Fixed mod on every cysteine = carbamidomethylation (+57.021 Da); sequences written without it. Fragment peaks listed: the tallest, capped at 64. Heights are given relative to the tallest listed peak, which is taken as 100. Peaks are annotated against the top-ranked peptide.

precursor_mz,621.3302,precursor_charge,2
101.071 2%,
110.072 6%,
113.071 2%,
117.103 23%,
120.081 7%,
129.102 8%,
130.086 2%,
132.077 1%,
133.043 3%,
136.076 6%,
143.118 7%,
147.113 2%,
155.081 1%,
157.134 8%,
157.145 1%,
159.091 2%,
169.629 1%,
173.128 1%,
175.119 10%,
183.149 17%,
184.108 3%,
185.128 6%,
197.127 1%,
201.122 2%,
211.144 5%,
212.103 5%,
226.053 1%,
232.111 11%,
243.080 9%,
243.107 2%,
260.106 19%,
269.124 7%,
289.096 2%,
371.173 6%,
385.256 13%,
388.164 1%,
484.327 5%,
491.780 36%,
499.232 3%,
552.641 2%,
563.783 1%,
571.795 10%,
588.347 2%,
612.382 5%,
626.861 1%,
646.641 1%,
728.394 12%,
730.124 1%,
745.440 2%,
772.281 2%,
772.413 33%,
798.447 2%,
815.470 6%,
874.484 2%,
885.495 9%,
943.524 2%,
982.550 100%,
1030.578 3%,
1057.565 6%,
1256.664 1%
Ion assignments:
- y1+ +R, 175.119
- y3+ +PI, 385.256
- y4+ +V, 484.327
- y5+ +Q, 612.382
- y6+ +C, 772.413
- y7+ +I, 885.495
- y8+ +P, 982.550
- y8++, 491.780
- y9++ +C, 571.795
- b2+ +VC, 260.106
- a2+, 232.111
- PI-CO internal, 183.149
- VP internal, 197.127
- PI internal, 211.144
- CQ internal, 289.096
- CPI internal, 371.173
- CQV internal, 388.164
- PICQ internal, 499.232
- imm. Q, 101.071
- imm. C(cam), 133.043
Sequence: VCPICQVPIR, probability 0.99
Modifications: only the fixed ones | Elemental formula: C53H92N16O14S2 | Theoretical neutral mass: 1240.6420 Da | Explained intensity: 64% | Species: Homo sapiens | Observed mass: 1240.646 Da | Stretches of unproven order: P8-I9

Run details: The sample was prepared from Homo sapiens. Enzymatic digestion was performed using trypsin. Fragmentation method: HCD.